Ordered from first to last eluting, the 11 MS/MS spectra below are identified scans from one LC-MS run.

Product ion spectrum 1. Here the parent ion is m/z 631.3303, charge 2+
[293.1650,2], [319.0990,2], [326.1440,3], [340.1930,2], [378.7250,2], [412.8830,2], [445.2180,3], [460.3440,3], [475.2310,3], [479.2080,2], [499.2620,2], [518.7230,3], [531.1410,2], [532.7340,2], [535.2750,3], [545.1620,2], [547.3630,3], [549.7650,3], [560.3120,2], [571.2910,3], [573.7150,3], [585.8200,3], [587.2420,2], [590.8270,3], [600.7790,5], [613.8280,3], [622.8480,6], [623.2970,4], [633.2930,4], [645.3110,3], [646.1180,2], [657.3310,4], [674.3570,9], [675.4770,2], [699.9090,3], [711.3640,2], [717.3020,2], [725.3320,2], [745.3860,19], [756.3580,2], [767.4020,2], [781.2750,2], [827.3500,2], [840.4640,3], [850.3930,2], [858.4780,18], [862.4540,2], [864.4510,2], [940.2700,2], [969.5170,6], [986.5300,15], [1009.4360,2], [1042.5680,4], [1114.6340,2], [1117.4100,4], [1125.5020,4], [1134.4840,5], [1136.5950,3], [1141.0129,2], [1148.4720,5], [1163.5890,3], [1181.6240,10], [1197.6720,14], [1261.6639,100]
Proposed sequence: M[Oxidation]KQLANQTVGR (confidence 99%)
Mods: oxidation on M1; From protein: Rho GTPase-activating protein 17 (ARHGAP17, Q68EM7); Position in protein: 8-18; Organism: Homo sapiens; Stretches of unproven order: Q7-R11
Peak assignments: 560.31 y5; 674.36 y6 +N; 745.39 y7 +A; 858.48 y8 +L; 986.53 y9 +Q; 1114.63 y10 +K; 657.33 y6-NH3; 840.46 y8-H2O; 969.52 y9-NH3; 499.26 b4-H2O; 571.29 b5-NH3; 535.28 b10-H2O 2+; 1261.66 prec

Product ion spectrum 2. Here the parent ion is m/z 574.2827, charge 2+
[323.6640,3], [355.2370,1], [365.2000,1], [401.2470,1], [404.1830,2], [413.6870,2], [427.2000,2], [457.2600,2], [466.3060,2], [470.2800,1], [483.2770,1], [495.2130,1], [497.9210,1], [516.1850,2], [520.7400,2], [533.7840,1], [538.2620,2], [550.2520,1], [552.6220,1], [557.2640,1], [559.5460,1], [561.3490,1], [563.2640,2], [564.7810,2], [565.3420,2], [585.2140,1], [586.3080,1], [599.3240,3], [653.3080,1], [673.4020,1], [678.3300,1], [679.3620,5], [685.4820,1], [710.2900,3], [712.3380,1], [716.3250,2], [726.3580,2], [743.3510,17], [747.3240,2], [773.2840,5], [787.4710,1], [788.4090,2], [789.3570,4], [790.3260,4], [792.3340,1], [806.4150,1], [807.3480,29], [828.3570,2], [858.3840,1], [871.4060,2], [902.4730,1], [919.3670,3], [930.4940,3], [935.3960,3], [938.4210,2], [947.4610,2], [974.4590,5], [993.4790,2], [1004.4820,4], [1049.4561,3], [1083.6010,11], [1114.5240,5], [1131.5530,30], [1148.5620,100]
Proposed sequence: VIQPM[Oxidation]GM[Oxidation]SPR (confidence 99%)
Mods: oxidation on M5 and oxidation on M7; From protein: Chaperone Ric-8A (RIC8A, Q9NPQ8); Position in protein: 495-504; Organism: Homo sapiens; Stretches of unproven order: V1-I2, G6-M7, S8-R10
Peak assignments: 563.26 y5; 710.29 y6 +M[Oxidation]; 807.35 y7 +P; 404.18 y7 2+; 935.40 y8 +Q; 789.36 b7; 743.35 y7-CH4SO; 790.33 y7-NH3; 871.41 y8-CH4SO; 858.38 b8-H2O

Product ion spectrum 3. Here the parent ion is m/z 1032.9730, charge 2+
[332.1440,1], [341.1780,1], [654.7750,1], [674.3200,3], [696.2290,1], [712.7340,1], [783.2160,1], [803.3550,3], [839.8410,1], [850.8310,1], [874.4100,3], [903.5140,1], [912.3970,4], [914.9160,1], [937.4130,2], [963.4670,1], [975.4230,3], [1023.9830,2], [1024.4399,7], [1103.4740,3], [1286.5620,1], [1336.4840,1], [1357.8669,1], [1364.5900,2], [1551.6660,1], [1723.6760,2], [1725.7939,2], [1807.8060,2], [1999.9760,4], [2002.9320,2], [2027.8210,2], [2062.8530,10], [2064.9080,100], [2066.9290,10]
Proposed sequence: IQVSSGENM[Oxidation]AGTAEGEGQQR (confidence 90%)
Mods: oxidation on M9; From protein: Caspase recruitment domain-containing protein 6 (CARD6, Q9BX69); Position in protein: 667-686; Organism: Homo sapiens; Stretches of unproven order: I1-Q2, V3-E7, N8-T12, G15-R20
Peak assignments: 674.32 y6; 803.36 y7 +E; 874.41 y8 +A; 1364.59 y13; 912.40 y18 2+; 1024.44 prec-NH3 2+

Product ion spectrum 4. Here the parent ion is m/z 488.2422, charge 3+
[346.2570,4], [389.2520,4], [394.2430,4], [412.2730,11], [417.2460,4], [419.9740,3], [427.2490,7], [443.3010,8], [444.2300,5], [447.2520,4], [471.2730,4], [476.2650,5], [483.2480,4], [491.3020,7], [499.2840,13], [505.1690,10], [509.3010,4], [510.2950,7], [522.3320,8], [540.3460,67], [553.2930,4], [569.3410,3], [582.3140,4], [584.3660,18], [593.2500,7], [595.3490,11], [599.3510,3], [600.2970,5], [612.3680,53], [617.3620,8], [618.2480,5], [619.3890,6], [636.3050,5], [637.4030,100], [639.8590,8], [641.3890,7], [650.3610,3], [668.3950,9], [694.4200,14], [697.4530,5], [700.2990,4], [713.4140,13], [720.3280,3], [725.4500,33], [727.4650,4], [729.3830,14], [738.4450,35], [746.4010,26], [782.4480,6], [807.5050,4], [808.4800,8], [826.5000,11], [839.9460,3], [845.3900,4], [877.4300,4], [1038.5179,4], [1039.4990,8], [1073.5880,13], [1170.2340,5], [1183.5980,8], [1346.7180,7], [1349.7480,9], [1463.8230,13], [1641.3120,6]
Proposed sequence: NM[Oxidation]QDLVEDLKNK (confidence 90%)
Mods: oxidation on M2; Stretches of unproven order: N1-Q3, D8-L9, K10-K12
Peak assignments: 389.25 y3 +KNK; 617.36 y5 +DL; 746.40 y6 +E; 1073.59 y9 +DLV; 505.17 b4; 618.25 b5 +L; 599.35 y5-H2O; 729.38 y6-NH3; 471.27 y8-NH3 2+; 700.30 b6-NH3
Probably mixed in: GKLEAIITPPPAKK, charge 3, m/z 488.30; its peaks: 499.28 b5; 540.35 y5; 612.37 b6; 637.40 y6; 725.45 b7; 738.45 y7; 826.50 b8

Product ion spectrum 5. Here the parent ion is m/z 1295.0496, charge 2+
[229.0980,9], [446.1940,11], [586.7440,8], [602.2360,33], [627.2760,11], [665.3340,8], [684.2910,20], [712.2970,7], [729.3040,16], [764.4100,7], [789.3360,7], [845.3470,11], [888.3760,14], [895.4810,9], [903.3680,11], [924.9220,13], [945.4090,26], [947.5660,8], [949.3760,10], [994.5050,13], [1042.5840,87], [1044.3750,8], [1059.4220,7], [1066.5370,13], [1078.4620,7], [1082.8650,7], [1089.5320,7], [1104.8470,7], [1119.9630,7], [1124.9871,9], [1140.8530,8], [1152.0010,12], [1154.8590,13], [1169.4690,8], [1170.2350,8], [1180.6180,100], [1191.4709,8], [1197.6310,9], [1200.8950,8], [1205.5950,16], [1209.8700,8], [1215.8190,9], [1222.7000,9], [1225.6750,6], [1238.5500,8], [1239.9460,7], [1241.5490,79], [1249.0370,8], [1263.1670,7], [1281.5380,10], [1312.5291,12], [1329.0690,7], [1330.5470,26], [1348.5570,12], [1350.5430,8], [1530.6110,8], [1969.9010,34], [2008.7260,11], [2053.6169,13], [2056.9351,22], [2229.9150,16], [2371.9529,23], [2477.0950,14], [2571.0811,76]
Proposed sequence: [Acetyl]-ASSASSSPAGTEDSAPAQGGFGSDYSR (confidence 90%)
Mods: acetylation on the N-terminus; From protein: Isoform 3 of Ankyrin-3 (ANK3, Q12955-5); Position in protein: 2-28; Organism: Homo sapiens; Stretches of unproven order: S2-S5, S6-G10, T11-A15, P16-Q18, G20-F21, S23-R27
Peak assignments: 627.28 y5; 684.29 y6 +G; 888.38 y8 +GF; 945.41 y9 +G; 1241.55 y12 +PAQ; 1238.55 y26 2+; 446.19 b5; 845.35 b10; 1348.56 b15; 2371.95 y25-NH3; 602.24 b7-H2O; 1330.55 b15-H2O

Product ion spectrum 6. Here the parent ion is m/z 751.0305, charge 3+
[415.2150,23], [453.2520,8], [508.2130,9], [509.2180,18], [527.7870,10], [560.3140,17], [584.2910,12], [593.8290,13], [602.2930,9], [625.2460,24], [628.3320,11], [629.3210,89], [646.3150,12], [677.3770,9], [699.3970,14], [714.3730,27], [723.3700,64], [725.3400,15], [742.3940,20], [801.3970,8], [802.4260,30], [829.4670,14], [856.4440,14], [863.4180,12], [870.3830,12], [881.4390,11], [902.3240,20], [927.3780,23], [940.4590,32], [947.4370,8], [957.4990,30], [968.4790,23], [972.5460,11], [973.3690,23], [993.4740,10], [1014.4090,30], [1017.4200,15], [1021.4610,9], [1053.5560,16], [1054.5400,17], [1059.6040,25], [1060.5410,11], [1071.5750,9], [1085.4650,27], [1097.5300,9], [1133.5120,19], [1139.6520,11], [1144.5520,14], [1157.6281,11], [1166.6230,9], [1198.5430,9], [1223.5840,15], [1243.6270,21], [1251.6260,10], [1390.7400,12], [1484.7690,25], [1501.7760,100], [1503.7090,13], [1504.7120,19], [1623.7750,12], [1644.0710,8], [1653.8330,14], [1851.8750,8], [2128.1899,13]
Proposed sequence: GQTEGKIPELLASGM[Oxidation]VDNM[Oxidation]TK (confidence 90%)
Mods: oxidation on M15 and oxidation on M19; From protein: Leukocyte elastase inhibitor (SERPINB1, P30740); Position in protein: 138-158; Organism: Homo sapiens; Stretches of unproven order: Q2-I7, P8-E9, M15-K21
Peak assignments: 870.38 y7; 927.38 y8 +G; 1014.41 y9 +S; 1085.47 y10 +A; 1198.54 y11 +L; 1097.53 y20 2+; 714.37 b7; 940.46 b9 +PE; 1053.56 b10 +L; 1166.62 b11 +L; 881.44 y16-NH3 2+; 863.42 b17-NH3 2+; 993.47 b19-H2O 2+

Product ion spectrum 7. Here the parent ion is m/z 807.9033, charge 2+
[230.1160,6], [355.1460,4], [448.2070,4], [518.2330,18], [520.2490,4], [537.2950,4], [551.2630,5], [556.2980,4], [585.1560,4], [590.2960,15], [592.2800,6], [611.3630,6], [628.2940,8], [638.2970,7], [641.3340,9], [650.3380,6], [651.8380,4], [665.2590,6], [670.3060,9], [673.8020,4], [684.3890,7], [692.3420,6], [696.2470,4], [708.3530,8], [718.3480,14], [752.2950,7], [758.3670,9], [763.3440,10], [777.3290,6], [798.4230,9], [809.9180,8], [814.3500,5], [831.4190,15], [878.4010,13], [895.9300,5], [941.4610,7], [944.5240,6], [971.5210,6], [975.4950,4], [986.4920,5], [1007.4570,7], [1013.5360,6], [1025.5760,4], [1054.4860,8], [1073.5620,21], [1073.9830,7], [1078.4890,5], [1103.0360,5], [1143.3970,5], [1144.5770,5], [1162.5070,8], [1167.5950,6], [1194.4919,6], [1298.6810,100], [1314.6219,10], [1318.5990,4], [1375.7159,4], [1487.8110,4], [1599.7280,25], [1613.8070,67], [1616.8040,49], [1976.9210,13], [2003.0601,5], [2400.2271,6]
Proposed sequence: TAGSPGAELLQAASGER (confidence 99%)
Mods: none; From protein: Probable E3 ubiquitin-protein ligase HERC6 (HERC6, Q8IVU3); Position in protein: 17-33; Organism: Homo sapiens; Stretches of unproven order: T1-G3, P5-G6, S14-R17
Peak assignments: 448.21 y4; 590.30 y6 +AA; 718.35 y7 +Q; 831.42 y8 +L; 944.52 y9 +L; 1073.56 y10 +E; 1144.58 y11 +A; 1298.68 y13 +PG; 230.12 b3 +TAG; 1167.60 b13; 641.33 y13-NH3 2+

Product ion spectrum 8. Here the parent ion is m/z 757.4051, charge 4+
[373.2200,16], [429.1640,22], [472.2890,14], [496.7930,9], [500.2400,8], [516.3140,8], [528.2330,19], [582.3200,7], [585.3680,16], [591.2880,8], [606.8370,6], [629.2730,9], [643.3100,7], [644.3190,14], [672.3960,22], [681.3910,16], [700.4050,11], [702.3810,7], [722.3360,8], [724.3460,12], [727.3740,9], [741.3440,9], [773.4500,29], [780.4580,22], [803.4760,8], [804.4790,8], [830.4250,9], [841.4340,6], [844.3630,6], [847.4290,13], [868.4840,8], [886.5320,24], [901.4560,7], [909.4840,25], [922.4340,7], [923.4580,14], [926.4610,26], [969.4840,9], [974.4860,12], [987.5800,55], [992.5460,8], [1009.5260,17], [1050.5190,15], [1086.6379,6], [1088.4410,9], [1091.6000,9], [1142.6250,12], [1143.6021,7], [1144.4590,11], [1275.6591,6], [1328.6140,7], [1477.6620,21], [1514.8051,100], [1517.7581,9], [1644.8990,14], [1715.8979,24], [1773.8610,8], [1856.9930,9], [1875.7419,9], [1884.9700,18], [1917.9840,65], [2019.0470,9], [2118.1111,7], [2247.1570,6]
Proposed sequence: TSPKPAVVETVTTAKPQQIQALM[Oxidation]DEVTK (confidence 90%)
Mods: oxidation on M23; From protein: Methionine--tRNA ligase, cytoplasmic (MARS1, P56192); Position in protein: 824-851; Organism: Homo sapiens; Stretches of unproven order: T1-A6, T10-V11, A14-Q17, Q18-I19, A21-M23, D24-K28
Peak assignments: 591.29 y5; 1050.52 y9; 1715.90 y15; 1917.98 y17 +TT; 2118.11 y19 +TV; 2247.16 y20 +E; 582.32 b6; 681.39 b7 +V; 780.46 b8 +V; 868.48 b17 2+; 702.38 b20 3+ +QIQ; 992.55 b10-H2O; 1091.60 b11-H2O

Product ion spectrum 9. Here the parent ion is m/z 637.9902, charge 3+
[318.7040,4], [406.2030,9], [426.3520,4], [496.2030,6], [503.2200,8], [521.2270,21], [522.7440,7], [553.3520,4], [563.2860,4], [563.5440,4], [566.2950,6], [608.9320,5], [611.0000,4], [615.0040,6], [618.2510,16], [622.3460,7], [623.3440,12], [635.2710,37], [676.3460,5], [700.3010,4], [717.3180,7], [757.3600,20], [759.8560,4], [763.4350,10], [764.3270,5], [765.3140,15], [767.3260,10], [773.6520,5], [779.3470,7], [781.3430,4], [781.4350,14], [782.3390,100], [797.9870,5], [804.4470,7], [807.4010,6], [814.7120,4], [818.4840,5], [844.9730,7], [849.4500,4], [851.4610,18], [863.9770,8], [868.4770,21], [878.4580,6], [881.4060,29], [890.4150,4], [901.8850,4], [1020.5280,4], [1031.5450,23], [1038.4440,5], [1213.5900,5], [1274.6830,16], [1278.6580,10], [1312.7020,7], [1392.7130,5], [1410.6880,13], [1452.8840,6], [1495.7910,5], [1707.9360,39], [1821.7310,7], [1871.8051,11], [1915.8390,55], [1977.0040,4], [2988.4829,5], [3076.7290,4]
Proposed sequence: DLKPVLDSYVFNDGSSR (confidence 90%)
Mods: none; From protein: Tumor susceptibility gene 101 protein (TSG101, Q99816); Position in protein: 34-50; Organism: Homo sapiens; Stretches of unproven order: D1-D7, G14-R17
Peak assignments: 406.20 y4; 521.23 y5 +D; 635.27 y6 +N; 782.34 y7 +F; 881.41 y8 +V; 522.74 y9 2+ +Y; 781.44 b7; 868.48 b8 +S; 1031.55 b9 +Y; 503.22 y5-H2O; 618.25 y6-NH3; 764.33 y7-H2O; 765.31 y7-NH3; 763.44 b7-H2O; 851.46 b8-NH3

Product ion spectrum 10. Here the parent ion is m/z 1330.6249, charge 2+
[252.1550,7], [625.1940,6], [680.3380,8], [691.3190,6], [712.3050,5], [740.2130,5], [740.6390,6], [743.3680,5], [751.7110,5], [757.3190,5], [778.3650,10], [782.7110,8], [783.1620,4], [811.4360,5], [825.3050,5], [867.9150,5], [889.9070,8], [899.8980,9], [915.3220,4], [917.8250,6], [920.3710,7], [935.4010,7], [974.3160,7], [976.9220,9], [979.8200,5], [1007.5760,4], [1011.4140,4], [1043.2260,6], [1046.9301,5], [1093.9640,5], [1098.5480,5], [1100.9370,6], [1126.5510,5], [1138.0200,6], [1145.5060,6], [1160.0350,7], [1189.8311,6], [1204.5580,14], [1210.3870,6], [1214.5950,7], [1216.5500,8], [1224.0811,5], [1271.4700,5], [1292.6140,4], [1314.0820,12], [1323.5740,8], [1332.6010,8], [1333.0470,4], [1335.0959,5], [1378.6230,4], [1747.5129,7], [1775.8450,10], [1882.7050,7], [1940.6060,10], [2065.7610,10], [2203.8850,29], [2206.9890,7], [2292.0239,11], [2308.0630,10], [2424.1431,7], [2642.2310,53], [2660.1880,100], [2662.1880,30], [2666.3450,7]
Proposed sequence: [Gln->pyro-Glu]-QQLPTFLQQM[Oxidation]QNPDTLSAM[Oxidation]SNPR (confidence 90%)
Mods: cyclisation to pyroglutamate on the N-terminus, oxidation on M10 and oxidation on M19; From protein: Ubiquilin-1 (UBQLN1, Q9UMX0); Position in protein: 436-458; Organism: Homo sapiens; Stretches of unproven order: Q1-L3, P4-L7, Q8-M10, Q11-N12, P13-L16, A18-R23
Peak assignments: 691.32 y6; 778.37 y7 +S; 1204.56 y11; 2308.06 y20; 811.44 b7; 1214.60 b10 +QQM[Oxidation]; 680.34 b6-H2O

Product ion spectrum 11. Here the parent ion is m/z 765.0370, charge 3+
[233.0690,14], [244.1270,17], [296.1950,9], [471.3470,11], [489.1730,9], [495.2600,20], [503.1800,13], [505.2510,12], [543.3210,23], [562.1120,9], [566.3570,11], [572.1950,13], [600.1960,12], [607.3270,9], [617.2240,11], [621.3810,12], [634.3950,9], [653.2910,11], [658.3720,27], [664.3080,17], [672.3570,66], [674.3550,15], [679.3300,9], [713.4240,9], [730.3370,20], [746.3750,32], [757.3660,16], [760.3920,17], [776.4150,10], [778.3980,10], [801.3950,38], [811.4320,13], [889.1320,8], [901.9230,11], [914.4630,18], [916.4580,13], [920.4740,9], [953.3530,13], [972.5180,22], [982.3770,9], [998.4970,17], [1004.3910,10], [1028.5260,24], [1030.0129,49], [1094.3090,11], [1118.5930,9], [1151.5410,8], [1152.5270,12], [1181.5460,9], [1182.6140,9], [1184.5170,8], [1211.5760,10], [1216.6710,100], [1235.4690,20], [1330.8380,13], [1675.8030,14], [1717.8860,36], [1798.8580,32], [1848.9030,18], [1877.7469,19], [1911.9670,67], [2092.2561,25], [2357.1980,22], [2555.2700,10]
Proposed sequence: AYFILDEFLM[Oxidation]GGDVQDTSKK (confidence 90%)
Mods: oxidation on M10; From protein: AP-1 complex subunit sigma-1A (AP1S1, P61966); Position in protein: 110-129; Organism: Homo sapiens; Stretches of unproven order: A1-Y2, L5-L9, M10-G12, D13-K20
Peak assignments: 920.47 y8; 1181.55 y11 +M[Oxidation]GG; 1798.86 y16; 1911.97 y17 +I; 1030.01 y18 2+ +F; 495.26 b4

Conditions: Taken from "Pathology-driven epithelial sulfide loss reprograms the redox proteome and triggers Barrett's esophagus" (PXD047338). Source species: Homo sapiens. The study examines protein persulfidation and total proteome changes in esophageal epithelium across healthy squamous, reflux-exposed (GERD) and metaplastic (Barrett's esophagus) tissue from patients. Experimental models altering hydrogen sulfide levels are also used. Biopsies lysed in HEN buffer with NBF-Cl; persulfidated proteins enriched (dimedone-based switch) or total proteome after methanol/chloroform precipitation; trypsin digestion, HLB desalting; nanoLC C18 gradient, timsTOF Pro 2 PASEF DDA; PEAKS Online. Sample details: material: esophageal biopsy. Proteolysis was carried out with trypsin. What were the spectra measured on? timsTOF Pro 2.